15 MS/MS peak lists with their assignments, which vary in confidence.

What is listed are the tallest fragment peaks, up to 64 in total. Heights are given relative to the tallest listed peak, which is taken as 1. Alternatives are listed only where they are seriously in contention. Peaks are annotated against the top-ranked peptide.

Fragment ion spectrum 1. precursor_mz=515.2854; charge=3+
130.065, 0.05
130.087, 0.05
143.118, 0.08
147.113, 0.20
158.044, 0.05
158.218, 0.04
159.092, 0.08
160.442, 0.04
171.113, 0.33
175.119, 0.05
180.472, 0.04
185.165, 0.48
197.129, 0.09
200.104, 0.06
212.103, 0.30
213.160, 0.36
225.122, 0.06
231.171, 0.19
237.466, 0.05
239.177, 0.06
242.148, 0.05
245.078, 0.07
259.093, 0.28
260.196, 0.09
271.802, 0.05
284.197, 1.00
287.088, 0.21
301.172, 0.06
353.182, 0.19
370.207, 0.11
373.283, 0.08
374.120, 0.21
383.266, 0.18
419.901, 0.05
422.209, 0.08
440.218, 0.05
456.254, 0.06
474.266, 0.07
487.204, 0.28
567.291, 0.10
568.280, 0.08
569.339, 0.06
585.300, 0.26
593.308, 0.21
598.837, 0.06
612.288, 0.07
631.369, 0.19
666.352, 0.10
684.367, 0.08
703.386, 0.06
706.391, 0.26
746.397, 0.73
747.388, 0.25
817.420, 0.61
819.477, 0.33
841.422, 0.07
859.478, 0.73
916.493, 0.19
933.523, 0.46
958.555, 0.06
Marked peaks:
130.087	y(1)-NH3
147.113	y(1)
225.122	b(2)-NH3
242.148	b(2)
260.196	y(2)
353.182	b(3)-NH3
370.207	b(3)
373.283	y(3)
374.120	internal DEE
440.218	b(4)-NH3
487.204	internal LDEE
567.291	b(5)-H2O
568.280	b(5)-NH3
585.300	b(5)
631.369	y(5)
666.352	b(6)-H2O
684.367	b(6)
746.397	y(6)
859.478	y(7)
958.555	y(8)
Leading candidate: QLQSQVLDEELIK isolated at M+1
Confidence in the match: high
Modified residues: none; Backbone bonds with an ion: 9 of 12; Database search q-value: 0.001

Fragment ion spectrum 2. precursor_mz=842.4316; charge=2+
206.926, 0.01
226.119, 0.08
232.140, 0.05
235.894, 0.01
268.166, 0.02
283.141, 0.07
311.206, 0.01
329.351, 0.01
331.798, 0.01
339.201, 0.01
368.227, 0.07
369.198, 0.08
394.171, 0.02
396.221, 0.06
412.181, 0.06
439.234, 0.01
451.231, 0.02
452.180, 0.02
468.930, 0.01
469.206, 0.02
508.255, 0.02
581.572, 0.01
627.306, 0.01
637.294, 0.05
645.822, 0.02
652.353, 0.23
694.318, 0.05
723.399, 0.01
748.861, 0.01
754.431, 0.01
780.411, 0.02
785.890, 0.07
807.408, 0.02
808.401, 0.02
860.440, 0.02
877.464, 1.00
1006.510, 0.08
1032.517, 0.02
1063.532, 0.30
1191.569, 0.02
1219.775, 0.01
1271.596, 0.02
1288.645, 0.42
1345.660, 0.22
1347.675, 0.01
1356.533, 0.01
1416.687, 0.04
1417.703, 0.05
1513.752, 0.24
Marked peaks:
226.119	internal PQ
232.140	y(2)
268.166	b(3)
283.141	internal GPQ
311.206	a(4)
339.201	b(4)
368.227	a(5)
369.198	y(3)
396.221	b(5)
412.181	internal PQGE
439.234	y(9)^2
451.231	internal PAGPQ
508.255	internal PAGPQG
652.353	y(6)
723.399	y(7)
748.861	y(16)-NH3^2
780.411	y(8)
785.890	y(17)^2
807.408	b(9)
860.440	y(9)-NH3
877.464	y(9)
1006.510	y(10)
1032.517	b(12)
1063.532	y(11)
1191.569	y(12)
1271.596	y(13)-NH3
1288.645	y(13)
1345.660	y(14)
1416.687	y(15)
1513.752	y(16)
Leading candidate: IGPAGPQGEPGAP(ox)GIHGR
Confidence in the match: medium

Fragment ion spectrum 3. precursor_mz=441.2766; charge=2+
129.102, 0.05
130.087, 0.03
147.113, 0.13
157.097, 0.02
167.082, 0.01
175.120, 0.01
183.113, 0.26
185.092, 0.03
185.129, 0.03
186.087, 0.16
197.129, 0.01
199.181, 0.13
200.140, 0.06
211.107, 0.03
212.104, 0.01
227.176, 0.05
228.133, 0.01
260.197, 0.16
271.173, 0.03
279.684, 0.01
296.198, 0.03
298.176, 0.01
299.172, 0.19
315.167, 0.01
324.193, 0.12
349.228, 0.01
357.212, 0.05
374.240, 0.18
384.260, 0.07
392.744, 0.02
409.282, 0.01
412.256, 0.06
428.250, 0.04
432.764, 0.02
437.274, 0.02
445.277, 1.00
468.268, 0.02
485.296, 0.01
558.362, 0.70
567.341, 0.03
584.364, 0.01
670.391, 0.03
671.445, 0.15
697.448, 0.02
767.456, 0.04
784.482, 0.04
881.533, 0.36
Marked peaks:
129.102	y(1)-H2O
130.087	y(1)-NH3
147.113	y(1)
183.113	a(2)
185.129	internal LA
186.087	internal AN
199.181	internal LL-CO
200.140	internal NI-CO
211.107	b(2)
227.176	internal LL
228.133	internal NI
260.197	y(2)
271.173	y(5)-NH3^2
279.684	y(5)^2
296.198	a(3)
299.172	internal LAN
324.193	b(3)
357.212	y(3)-NH3
374.240	y(3)
409.282	a(4)
412.256	internal LLAN
428.250	y(4)-NH3
432.764	p-NH3^2
437.274	b(4)
445.277	y(4)
558.362	y(5)
671.445	y(6)
Leading candidate: (pyro)-EVLLANIK
Confidence in the match: medium

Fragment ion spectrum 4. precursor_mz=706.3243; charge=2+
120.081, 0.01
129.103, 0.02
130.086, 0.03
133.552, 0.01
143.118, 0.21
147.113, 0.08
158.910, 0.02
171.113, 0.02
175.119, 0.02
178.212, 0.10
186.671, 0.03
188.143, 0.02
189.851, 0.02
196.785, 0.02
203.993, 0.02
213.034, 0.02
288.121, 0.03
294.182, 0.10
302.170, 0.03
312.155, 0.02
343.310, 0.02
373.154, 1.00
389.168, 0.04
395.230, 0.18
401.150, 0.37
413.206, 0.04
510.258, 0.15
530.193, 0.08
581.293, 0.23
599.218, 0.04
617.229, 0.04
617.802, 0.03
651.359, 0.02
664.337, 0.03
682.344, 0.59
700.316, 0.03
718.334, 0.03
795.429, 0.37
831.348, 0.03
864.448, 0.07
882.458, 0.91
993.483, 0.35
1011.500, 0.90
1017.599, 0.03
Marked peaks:
120.081	immonium F
129.103	y(1)-H2O
130.086	y(1)-NH3
143.118	internal GI-CO
147.113	y(1)
171.113	internal GI
213.034	b(2)-H2O
288.121	internal TAD
294.182	y(2)
302.170	internal SLT
373.154	a(4)
389.168	internal TADT
395.230	y(3)
401.150	b(4)
510.258	y(4)
530.193	b(5)
581.293	y(5)
599.218	b(6)-H2O
617.229	b(6)
664.337	y(6)-H2O
682.344	y(6)
795.429	y(7)
864.448	y(8)-H2O
882.458	y(8)
993.483	y(9)-H2O
1011.500	y(9)
Leading candidate: C(pyrocam)SGIESLTADTFK
Confidence in the match: medium

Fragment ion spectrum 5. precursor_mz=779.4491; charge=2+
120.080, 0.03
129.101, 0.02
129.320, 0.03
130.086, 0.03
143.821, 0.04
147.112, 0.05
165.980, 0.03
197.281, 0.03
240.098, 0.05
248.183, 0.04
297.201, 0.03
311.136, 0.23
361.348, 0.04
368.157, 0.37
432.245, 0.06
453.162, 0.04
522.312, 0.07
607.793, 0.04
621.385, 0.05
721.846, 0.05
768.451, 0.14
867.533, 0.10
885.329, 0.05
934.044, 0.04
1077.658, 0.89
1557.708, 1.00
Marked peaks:
120.080	immonium F
240.098	b(3)
311.136	b(4)
368.157	b(5)
522.312	y(4)
621.385	y(5)
768.451	y(6)
867.533	y(7)
1077.658	y(9)
Leading candidate: AN(-nh3)AAGLPLVFVPLHR
Confidence in the match: medium

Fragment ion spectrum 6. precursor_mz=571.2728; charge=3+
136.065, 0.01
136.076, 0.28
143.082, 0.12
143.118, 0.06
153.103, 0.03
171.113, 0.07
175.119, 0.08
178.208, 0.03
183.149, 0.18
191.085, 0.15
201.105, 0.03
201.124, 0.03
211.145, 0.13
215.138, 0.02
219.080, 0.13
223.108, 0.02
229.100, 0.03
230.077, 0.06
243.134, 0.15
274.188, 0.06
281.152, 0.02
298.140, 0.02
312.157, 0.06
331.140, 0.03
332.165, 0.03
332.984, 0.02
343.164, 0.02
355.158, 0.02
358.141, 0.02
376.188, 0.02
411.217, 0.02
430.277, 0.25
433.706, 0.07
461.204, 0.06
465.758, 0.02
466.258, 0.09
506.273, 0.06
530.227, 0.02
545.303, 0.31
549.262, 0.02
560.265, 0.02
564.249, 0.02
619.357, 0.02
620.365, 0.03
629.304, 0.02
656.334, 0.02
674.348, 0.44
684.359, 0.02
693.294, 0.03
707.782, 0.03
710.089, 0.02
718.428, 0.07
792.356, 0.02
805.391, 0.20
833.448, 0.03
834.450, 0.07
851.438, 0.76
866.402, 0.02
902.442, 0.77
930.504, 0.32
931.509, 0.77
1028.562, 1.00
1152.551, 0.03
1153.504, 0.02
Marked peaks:
136.076	immonium Y
175.119	y(1)
191.085	a(2)
219.080	b(2)
274.188	y(2)
332.165	b(3)
358.141	internal PME
430.277	y(4)
461.204	b(4)
545.303	y(5)
656.334	y(6)-H2O
674.348	y(6)
792.356	b(7)-H2O
805.391	y(7)
902.442	y(8)
Leading candidate: SMLEVSYPMEN(deam)GVVR
Confidence in the match: high
Modified residues: deamidation on N11; Backbone bonds with an ion: 10 of 14; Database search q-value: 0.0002

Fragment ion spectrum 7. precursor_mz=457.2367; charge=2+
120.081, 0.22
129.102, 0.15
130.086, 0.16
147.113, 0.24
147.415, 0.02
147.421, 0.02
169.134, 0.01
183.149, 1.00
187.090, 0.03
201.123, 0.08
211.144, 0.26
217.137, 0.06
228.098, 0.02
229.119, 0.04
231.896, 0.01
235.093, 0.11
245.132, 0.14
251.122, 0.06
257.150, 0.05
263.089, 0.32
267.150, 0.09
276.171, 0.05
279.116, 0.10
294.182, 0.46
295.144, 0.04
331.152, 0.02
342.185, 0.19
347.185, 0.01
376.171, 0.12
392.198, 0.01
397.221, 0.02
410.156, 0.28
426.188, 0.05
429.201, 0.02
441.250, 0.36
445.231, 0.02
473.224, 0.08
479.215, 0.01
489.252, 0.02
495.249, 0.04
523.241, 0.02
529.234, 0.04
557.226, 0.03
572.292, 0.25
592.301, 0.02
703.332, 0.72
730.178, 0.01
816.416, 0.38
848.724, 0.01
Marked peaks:
120.081	immonium F
129.102	y(1)-H2O
130.086	y(1)-NH3
147.113	y(1)
183.149	a(2)
211.144	b(2)
217.137	internal IM-CO
235.093	internal MM-CO
245.132	internal IM
251.122	internal MF-CO
263.089	internal MM
267.150	internal FF-CO
276.171	y(2)-H2O
279.116	internal MF
294.182	y(2)
295.144	internal FF
342.185	b(3)
376.171	internal IMM
410.156	internal MMF
426.188	internal MFF
441.250	y(3)
445.231	a(4)
473.224	b(4)
523.241	internal IMMF
557.226	internal MMFF
572.292	y(4)
703.332	y(5)
816.416	y(6)
Leading candidate: PIMMFFK
Confidence in the match: high
Modified residues: none; Backbone bonds with an ion: 6 of 6; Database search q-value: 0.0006

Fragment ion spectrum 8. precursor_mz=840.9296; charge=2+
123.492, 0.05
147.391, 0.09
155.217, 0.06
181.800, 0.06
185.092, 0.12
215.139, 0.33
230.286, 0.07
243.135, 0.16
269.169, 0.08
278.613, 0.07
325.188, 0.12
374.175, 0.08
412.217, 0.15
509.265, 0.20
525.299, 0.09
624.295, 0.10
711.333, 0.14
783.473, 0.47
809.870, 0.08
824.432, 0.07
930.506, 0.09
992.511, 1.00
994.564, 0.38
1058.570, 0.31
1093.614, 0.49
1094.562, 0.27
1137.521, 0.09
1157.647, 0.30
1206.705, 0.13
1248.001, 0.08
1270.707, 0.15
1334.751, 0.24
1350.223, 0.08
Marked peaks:
215.139	a(2)
243.135	b(2)
374.175	b(3)
509.265	y(4)
624.295	y(5)
711.333	y(6)
992.511	y(9)
Leading candidate: ELMTLTPAISN(deam)QYAK
Confidence in the match: fairly high
Modified residues: deamidation on N11; Backbone bonds with an ion: 6 of 14; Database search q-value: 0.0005

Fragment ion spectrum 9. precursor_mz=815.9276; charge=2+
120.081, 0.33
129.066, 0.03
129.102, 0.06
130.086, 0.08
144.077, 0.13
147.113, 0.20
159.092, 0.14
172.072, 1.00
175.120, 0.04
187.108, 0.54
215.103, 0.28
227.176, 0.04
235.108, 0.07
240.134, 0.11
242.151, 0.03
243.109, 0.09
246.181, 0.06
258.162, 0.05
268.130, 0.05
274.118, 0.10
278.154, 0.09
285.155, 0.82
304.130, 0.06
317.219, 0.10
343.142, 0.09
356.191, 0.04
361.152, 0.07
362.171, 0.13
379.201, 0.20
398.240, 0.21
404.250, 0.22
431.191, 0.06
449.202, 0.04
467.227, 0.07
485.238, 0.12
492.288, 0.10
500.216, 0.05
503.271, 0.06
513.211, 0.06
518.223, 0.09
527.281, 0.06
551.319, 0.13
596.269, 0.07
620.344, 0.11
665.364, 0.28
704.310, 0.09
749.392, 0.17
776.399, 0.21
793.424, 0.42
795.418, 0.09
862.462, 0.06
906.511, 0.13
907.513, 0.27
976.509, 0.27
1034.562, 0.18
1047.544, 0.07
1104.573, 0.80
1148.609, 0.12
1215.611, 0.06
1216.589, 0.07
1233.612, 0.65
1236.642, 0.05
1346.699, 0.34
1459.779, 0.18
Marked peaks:
129.066	internal GA
129.102	y(1)-H2O
130.086	y(1)-NH3
144.077	a(1)
147.113	y(1)
172.072	b(1)
227.176	internal IL
242.151	internal QI
243.109	internal GAN
268.130	b(2)-NH3
278.154	y(2)
285.155	b(2)
356.191	internal GANL
362.171	y(3)-NH3
379.201	y(3)
398.240	b(3)
485.238	internal NLEQ
492.288	y(4)
527.281	b(4)
620.344	y(5)
749.392	y(6)
862.462	y(7)
976.509	y(8)
1047.544	y(9)
1104.573	y(10)
1215.611	y(11)-H2O
1216.589	y(11)-NH3
1233.612	y(11)
1346.699	y(12)
1459.779	y(13)
Leading candidate: (carb)-QILEGANLEQITMK
Confidence in the match: fairly high
Modified residues: carbamylation on the N-terminus; Backbone bonds with an ion: 13 of 13; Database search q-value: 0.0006

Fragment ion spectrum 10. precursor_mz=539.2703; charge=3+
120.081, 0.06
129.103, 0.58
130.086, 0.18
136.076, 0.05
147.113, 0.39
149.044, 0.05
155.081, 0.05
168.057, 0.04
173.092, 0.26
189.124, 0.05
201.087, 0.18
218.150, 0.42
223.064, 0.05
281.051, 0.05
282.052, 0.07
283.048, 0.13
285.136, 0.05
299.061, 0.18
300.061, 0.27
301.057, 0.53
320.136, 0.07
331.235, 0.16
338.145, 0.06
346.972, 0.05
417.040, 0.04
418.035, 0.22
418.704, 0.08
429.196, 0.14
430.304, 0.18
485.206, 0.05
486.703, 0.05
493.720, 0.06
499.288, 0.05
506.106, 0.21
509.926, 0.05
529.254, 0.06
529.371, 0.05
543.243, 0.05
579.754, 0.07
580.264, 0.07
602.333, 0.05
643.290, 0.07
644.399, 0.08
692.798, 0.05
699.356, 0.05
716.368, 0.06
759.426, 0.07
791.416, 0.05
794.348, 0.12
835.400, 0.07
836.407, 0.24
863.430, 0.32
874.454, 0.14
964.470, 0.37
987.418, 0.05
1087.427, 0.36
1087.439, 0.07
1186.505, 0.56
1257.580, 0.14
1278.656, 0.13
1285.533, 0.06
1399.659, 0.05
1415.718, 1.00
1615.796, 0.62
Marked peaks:
120.081	immonium F
129.103	y(1)-H2O
130.086	y(1)-NH3
147.113	y(1)
173.092	a(2)
201.087	b(2)
218.150	y(2)
285.136	internal HF
320.136	b(3)-H2O
331.235	y(3)
338.145	b(3)
429.196	b(7)^2
430.304	y(4)
486.703	b(8)^2
529.371	y(5)
643.290	b(11)^2
644.399	y(6)
699.356	y(12)-H2O^2
759.426	y(7)
874.454	y(8)
1087.427	b(9)
1186.505	b(10)
1278.656	y(11)
1415.718	y(12)
1615.796	p
Leading candidate: AEHFEKDDDVVIAK
Confidence in the match: high
Modified residues: none; Backbone bonds with an ion: 10 of 13; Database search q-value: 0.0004; Organism: Trichoplusia ni

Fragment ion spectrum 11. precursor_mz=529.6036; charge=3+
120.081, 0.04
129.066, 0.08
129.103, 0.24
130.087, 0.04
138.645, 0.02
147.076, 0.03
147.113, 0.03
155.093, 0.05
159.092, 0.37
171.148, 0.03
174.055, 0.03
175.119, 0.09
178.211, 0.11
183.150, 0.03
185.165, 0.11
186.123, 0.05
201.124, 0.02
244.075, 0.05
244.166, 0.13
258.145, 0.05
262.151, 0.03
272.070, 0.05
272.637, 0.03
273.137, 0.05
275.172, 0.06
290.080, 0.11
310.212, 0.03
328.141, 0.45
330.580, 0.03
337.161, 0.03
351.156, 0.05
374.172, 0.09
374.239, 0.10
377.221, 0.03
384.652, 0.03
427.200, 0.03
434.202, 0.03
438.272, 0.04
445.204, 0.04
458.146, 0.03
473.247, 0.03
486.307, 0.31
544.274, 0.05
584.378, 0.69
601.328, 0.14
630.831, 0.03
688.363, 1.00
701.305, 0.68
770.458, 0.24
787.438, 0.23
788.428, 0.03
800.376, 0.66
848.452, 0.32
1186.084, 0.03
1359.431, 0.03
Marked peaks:
120.081	immonium F
129.103	y(1)-H2O
130.087	y(1)-NH3
147.113	y(1)
159.092	immonium W
186.123	internal GK
244.166	y(2)
328.141	b(2)
351.156	b(5)^2
374.172	internal PFE
486.307	y(5)
601.328	y(6)
688.363	y(7)
701.305	b(5)
787.438	y(8)
800.376	b(6)
Leading candidate: HW(kyn)PFEVVSDGGKPK
Confidence in the match: fairly high
Modified residues: oxidation to kynurenine on W2; Backbone bonds with an ion: 8 of 13; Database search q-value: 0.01

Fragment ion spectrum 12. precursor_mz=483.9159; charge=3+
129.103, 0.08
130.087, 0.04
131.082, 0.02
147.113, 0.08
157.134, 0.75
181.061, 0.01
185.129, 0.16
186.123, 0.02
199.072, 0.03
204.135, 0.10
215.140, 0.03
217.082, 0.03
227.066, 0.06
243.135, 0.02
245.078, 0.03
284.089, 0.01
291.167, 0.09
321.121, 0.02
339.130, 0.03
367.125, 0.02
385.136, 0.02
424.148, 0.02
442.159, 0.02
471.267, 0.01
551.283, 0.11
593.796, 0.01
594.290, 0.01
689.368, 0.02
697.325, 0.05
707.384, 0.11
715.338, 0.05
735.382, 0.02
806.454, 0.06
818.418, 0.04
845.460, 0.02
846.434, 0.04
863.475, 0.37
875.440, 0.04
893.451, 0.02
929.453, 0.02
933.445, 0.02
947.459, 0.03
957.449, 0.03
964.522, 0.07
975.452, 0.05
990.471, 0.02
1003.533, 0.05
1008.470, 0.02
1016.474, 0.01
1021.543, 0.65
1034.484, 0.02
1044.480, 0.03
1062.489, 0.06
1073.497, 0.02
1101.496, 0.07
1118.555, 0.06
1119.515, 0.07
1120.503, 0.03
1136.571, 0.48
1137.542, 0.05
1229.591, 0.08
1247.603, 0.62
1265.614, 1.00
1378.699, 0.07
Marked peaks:
129.103	y(1)-H2O
130.087	y(1)-NH3
147.113	y(1)
157.134	a(2)
185.129	b(2)
186.123	y(2)-H2O
204.135	y(2)
215.140	internal IE-CO
217.082	internal EN(deam)-CO
227.066	internal EN(deam)-H2O
243.135	internal IE
245.078	internal EN(deam)
291.167	y(3)
551.283	y(5)
689.368	y(6)-H2O
707.384	y(6)
806.454	y(7)
845.460	y(8)-H2O
863.475	y(8)
964.522	y(9)
1003.533	y(10)-H2O
1021.543	y(10)
1118.555	y(11)-H2O
1136.571	y(11)
1229.591	b(12)-NH3
1247.603	y(12)-H2O
1265.614	y(12)
1378.699	y(13)
Leading candidate: AIEN(deam)GTGVRPYSGK
Confidence in the match: high
Modified residues: deamidation on N4; Backbone bonds with an ion: 12 of 13; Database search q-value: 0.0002; Organism: Trichoplusia ni

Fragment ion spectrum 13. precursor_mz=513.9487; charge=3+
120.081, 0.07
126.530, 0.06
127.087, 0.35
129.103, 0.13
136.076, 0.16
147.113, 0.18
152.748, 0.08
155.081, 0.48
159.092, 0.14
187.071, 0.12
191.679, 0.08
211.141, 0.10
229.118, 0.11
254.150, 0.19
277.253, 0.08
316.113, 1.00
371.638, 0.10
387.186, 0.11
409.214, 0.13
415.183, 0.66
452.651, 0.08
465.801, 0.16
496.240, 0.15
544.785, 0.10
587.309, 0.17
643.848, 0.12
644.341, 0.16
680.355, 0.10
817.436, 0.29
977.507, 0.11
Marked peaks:
127.087	a(2)
129.103	y(1)-H2O
136.076	immonium Y
147.113	y(1)
155.081	b(2)
159.092	immonium W
187.071	internal N(deam)A
229.118	internal IN(deam)
254.150	b(3)
409.214	y(7)^2
496.240	y(4)
587.309	y(10)^2
643.848	y(11)^2
680.355	y(6)
Leading candidate: GPVLGWLHAIN(deam)AYK
Confidence in the match: fairly high
Modified residues: deamidation on N11; Backbone bonds with an ion: 7 of 13; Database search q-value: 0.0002

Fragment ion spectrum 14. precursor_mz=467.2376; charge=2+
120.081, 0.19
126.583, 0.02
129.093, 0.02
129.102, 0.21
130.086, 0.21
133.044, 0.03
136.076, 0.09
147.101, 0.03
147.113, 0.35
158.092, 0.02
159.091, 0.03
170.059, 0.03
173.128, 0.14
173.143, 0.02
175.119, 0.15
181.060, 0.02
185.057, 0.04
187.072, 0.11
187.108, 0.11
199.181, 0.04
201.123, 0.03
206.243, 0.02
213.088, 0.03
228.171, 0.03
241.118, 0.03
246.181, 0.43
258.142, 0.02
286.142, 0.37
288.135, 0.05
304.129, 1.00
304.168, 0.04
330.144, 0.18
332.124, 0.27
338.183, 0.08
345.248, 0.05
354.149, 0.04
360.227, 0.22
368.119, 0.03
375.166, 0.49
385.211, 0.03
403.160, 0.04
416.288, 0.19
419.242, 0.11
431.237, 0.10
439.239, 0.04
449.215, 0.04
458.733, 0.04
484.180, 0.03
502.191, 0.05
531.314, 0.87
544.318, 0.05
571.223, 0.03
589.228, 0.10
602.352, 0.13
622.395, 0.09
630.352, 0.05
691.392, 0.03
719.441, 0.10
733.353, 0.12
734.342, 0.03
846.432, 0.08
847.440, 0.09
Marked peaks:
120.081	immonium F
129.102	y(1)-H2O
130.086	y(1)-NH3
147.113	y(1)
185.057	b(2)
187.072	internal AD
228.171	y(2)-H2O
246.181	y(2)
286.142	internal DAV
304.129	a(3)
332.124	b(3)
345.248	y(3)
375.166	a(4)
385.211	internal DAVV
403.160	b(4)
416.288	y(4)
531.314	y(5)
571.223	b(6)-H2O
589.228	b(6)
602.352	y(6)
846.432	y(8)
Leading candidate: SN(-nh3)FADAVVK
Confidence in the match: medium

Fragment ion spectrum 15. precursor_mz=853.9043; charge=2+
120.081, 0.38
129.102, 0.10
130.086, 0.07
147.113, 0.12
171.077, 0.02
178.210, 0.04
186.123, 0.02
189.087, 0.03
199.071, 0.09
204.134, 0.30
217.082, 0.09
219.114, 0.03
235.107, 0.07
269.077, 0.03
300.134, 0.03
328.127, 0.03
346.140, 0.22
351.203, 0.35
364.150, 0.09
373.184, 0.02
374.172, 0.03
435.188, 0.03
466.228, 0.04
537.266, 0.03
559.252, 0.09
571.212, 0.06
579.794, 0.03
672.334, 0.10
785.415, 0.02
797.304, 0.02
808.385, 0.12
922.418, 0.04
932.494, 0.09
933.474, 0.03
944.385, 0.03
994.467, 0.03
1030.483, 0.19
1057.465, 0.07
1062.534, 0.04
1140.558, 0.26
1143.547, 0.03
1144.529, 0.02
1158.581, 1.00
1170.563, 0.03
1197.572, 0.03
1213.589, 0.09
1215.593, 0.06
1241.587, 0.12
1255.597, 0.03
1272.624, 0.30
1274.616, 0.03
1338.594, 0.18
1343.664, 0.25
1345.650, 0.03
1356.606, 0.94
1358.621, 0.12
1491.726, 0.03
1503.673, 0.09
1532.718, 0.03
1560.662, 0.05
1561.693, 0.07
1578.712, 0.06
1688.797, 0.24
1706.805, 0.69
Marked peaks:
120.081	immonium F
129.102	y(1)-H2O
130.086	y(1)-NH3
147.113	y(1)
186.123	y(2)-H2O
189.087	a(2)
199.071	b(2)-H2O
204.134	y(2)
217.082	b(2)
219.114	internal FA
235.107	internal SF
346.140	b(3)-H2O
351.203	y(3)
364.150	b(3)
435.188	b(4)
466.228	y(4)
537.266	y(5)
579.794	y(10)^2
672.334	y(12)^2
797.304	b(7)
944.385	b(8)
1057.465	b(9)
1140.558	y(10)-H2O
1158.581	y(10)
1213.589	a(11)
1241.587	b(11)
1255.597	y(11)-NH3
1272.624	y(11)
1338.594	b(12)-H2O
1343.664	y(12)
1356.606	b(12)
1503.673	b(13)
1706.805	p
Leading candidate: ESFANPEFLIADFGK plus a sodium ion in place of a proton (+21.982 Da), site not determined
Confidence in the match: fairly high
Organism: Trichoplusia ni

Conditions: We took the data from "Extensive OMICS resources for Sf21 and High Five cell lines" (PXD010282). The study's record names Spodoptera frugiperda and Trichoplusia ni. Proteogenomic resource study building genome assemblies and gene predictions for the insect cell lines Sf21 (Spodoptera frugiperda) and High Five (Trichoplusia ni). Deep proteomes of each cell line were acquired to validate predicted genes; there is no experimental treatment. The peptides result from digestion with trypsin. Note that fragments of known charge are reported as if singly charged.